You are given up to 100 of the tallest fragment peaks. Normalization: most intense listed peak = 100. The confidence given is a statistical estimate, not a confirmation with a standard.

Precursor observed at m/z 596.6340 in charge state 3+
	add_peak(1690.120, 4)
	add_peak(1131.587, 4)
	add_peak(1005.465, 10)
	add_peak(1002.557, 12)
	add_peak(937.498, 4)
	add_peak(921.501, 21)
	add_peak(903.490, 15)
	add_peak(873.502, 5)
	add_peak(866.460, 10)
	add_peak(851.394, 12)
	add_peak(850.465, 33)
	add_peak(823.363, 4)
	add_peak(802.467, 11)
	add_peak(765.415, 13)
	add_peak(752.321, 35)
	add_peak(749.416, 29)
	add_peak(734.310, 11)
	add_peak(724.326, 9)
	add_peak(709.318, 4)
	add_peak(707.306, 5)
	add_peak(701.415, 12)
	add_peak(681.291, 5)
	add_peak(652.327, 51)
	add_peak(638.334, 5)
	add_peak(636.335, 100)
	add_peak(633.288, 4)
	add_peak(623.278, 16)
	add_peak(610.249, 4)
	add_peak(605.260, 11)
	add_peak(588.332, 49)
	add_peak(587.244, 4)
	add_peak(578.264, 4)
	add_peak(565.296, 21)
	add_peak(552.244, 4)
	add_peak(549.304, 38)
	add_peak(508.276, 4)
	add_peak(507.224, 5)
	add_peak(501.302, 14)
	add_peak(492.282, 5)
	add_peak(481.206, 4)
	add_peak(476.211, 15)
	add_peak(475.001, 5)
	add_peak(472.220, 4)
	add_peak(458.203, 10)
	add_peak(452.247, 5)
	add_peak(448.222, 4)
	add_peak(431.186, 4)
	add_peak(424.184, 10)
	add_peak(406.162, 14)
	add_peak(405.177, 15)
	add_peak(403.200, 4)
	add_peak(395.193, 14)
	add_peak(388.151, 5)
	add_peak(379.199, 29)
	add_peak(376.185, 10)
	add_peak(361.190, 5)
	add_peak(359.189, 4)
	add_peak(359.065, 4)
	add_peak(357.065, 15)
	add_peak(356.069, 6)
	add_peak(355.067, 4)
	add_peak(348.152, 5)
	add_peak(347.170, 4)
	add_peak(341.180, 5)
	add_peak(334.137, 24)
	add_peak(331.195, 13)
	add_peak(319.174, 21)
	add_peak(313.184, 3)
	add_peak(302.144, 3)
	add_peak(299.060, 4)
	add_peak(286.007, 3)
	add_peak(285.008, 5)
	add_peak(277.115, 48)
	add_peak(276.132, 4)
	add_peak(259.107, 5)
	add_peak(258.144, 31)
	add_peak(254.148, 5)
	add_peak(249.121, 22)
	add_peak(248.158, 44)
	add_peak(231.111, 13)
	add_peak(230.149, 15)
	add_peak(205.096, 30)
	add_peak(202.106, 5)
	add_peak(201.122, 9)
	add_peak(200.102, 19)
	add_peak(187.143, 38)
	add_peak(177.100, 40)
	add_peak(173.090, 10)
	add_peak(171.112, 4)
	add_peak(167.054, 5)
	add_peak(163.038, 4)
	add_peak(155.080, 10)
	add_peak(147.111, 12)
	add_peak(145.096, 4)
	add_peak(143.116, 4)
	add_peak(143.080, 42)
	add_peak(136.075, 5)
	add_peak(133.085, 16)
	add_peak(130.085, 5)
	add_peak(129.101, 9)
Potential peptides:
* AAGFEFEVATISGLM[+15.9949]TK [high]
Modified residues: oxidation on M15 | Elemental formula: C80H126N18O26S | Calculated mass: 1786.8811 Da | Precursor error: -0.5 ppm | Matched intensity: 46% | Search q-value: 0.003 | Peptide ends: one end was not made by the enzyme
Ion assignments:
| m/z | ion |
|---|---|
| 129.101 | y1-H2O |
| 130.085 | y1-NH3 |
| 143.080 | b2 |
| 147.111 | y1 |
| 200.102 | b3 |
| 230.149 | y2-H2O |
| 248.158 | y2 |
| 258.144 | internal ISG |
| 276.132 | internal AGF |
| 319.174 | a4 |
| 331.195 | y3-CH4SO |
| 334.137 | internal GFE |
| 347.170 | b4 |
| 359.189 | internal TISG |
| 376.185 | internal FEV |
| 395.193 | y3 |
| 405.177 | internal AGFE |
| 424.184 | internal FEF |
| 458.203 | b5-H2O |
| 476.211 | b5 |
| 481.206 | internal GFEF |
| 501.302 | y5-CH4SO |
| 508.276 | y4 |
| 565.296 | y5 |
| 588.332 | y6-CH4SO |
| 605.260 | b6-H2O |
| 623.278 | b6 |
| 652.327 | y6 |
| 701.415 | y7-CH4SO |
| 724.326 | a7 |
| 734.310 | b7-H2O |
| 752.321 | b7 |
| 765.415 | y7 |
| 802.467 | y8-CH4SO |
| 851.394 | b8 |
| 866.460 | y8 |
| 873.502 | y9-CH4SO |
| 937.498 | y9 |
| 1005.465 | b10-H2O |

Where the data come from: Digest: trypsin. Ion dissociation was performed by HCD.